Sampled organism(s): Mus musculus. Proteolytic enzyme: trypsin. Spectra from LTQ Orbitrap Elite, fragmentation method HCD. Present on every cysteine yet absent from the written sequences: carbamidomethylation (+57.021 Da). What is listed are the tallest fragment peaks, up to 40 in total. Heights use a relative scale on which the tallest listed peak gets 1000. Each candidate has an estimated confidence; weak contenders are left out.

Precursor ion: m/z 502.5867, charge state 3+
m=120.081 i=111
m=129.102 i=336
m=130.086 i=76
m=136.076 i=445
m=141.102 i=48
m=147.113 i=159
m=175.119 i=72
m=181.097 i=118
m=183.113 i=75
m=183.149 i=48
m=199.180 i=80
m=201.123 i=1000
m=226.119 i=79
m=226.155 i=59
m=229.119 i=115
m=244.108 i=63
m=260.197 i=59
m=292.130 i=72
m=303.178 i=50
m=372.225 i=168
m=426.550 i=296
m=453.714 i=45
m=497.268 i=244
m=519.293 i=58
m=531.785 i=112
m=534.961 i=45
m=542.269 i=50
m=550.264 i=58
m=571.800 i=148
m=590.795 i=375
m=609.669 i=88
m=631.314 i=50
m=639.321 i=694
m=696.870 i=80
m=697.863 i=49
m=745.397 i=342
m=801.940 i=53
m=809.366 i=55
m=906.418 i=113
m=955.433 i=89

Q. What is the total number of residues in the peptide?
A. The peptide has 12 residues.

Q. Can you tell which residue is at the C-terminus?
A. It is lysine (K).

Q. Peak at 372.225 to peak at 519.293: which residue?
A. The difference is 147.068, which corresponds to phenylalanine (F), residue mass 147.068.

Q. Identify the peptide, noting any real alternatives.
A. DLPPKFCEFPQK
Match confidence: 99%

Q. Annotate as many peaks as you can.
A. y1 +K (147.113) | y3 +PQ (372.225) | y4 +F (519.293) | y7 +FCE (955.433) | y8++ +K (542.269) | y9++ +P (590.795) | y10++ +P (639.321) | y10+++ (426.550) | b2 +DL (229.119) | y1-H2O (129.102) | y1-NH3 (130.086) | y5-NH3 (631.314) | a2 (201.123) | internal PQ (226.119) | internal PK (226.155) | internal PKFCEF (809.366) | F immonium (120.081)